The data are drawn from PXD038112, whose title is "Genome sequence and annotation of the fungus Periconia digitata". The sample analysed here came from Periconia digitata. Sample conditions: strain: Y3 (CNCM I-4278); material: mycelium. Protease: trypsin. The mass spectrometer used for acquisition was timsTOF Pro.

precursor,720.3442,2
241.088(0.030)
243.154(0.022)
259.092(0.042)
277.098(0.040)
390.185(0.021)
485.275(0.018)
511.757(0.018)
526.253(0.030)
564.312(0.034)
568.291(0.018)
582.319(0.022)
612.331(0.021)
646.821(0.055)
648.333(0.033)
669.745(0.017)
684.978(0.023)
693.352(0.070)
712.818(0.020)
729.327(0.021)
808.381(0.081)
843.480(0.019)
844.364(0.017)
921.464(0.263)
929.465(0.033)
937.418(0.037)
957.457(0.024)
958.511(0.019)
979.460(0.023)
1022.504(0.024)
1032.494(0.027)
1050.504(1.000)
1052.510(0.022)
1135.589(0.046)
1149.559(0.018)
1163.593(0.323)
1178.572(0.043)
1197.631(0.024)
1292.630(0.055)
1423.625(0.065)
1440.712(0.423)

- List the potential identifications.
  1) LAEHLEDLEIEE	0.99

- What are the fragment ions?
  y3 (390.185); b5 (564.312); b6 (693.352); b7 (808.381); b8 (921.464); b9 (1050.504); b10 (1163.593); b11 (1292.630); b11^2+ (646.821); y2-18 (259.092); y6-18 (729.327); b9-18 (1032.494); a9 (1022.504); a10 (1135.589)